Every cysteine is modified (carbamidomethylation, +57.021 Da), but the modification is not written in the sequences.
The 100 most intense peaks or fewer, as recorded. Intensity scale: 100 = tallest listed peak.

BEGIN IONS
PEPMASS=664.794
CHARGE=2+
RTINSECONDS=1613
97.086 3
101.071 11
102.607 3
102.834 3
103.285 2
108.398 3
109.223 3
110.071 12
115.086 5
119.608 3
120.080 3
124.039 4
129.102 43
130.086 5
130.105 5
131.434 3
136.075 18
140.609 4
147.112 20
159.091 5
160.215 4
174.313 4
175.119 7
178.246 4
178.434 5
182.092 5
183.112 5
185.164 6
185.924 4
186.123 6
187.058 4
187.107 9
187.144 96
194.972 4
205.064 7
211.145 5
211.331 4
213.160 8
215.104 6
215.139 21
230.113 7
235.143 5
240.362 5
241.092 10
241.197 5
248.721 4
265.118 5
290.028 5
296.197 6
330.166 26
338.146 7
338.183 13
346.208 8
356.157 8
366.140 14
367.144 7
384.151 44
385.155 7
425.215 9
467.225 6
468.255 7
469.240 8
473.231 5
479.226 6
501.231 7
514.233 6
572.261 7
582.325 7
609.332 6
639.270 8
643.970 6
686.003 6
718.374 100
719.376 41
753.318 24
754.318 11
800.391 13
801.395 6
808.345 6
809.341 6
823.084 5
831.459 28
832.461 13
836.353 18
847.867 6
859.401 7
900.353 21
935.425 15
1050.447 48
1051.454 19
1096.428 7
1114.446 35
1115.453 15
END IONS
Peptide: TIDVM(ox)NGDEYR
Confidence: 99%
Not ruled out: none found
PTMs: oxidation on M5 | Calculated mass: 1327.5714 Da | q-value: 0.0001 | Precursor neutral mass: 1327.573 Da | Stretches of unproven order: T1-I2, G7-D8
What each peak is: y1 +R at 175.119 | y2 +Y at 338.183 | y3 +E at 467.225 | y5 +GD at 639.270 | y6 +N at 753.318 | y7 +M(ox) at 900.353 | y9 +DV at 1114.446 | b2 +TI at 215.139 | b3 +D at 330.166 | y7-CH4SO at 836.353 | y8-CH4SO at 935.425 | y9-CH4SO at 1050.447 | y9-H2O at 1096.428 | a2 at 187.144 | immonium Y at 136.075 | y6 isotope at 754.318 | y9-CH4SO isotope at 1051.454 | y9 isotope at 1115.453

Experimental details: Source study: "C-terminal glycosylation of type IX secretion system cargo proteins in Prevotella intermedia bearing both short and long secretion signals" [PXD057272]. The sample comes from Prevotella intermedia ATCC 25611 = DSM 20706. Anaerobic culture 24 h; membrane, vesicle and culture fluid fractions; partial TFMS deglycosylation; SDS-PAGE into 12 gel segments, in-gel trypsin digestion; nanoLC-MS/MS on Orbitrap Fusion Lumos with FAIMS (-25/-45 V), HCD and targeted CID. Sample conditions: strain: ATCC 25611; medium: brain-heart infusion and tryptic soy broth with hemin, vitamin K and cysteine; time: 24 h growth. The protein sample was treated with trypsin for digestion. Source instrument: Orbitrap Fusion Lumos.